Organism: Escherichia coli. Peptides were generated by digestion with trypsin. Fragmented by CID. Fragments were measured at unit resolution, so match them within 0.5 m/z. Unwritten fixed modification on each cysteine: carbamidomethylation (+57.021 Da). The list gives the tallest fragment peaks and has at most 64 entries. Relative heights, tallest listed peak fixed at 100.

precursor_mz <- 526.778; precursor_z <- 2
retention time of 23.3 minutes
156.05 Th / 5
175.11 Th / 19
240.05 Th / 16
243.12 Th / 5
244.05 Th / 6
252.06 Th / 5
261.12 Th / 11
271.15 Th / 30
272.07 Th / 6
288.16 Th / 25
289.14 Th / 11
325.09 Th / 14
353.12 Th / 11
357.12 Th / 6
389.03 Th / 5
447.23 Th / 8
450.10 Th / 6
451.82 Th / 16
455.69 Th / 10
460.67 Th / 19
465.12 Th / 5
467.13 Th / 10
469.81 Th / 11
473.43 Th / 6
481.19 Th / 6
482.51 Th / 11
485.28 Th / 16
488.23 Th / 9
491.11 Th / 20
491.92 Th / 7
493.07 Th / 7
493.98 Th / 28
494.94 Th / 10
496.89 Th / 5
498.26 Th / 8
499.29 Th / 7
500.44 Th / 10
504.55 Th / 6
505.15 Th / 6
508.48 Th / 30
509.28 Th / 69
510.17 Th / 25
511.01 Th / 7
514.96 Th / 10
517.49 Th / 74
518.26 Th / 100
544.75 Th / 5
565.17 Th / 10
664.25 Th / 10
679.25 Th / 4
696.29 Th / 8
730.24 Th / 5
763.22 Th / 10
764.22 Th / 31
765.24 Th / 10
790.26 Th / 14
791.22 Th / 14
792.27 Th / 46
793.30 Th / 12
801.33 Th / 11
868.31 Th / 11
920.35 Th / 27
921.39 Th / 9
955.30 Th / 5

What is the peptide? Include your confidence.
AATIAHVQQN [99%]

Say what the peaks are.
243.12 is y(2)-H2O | 261.12 is y(2) | 357.12 is b(4) | 389.03 is y(3) | 455.69 is y(8)++ | 488.23 is y(4) | 491.11 is y(9)++ | 517.49 is parent-H2O++ | 565.17 is b(6) | 664.25 is b(7) | 679.25 is y(6)-NH3 | 696.29 is y(6) | 792.27 is b(8) | 793.30 is b(8) 13C | 920.35 is b(9) | 921.39 is b(9) 13C

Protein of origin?
Methylglyoxal reductase YeaE (yeaE, P76234), residues 243 to 252.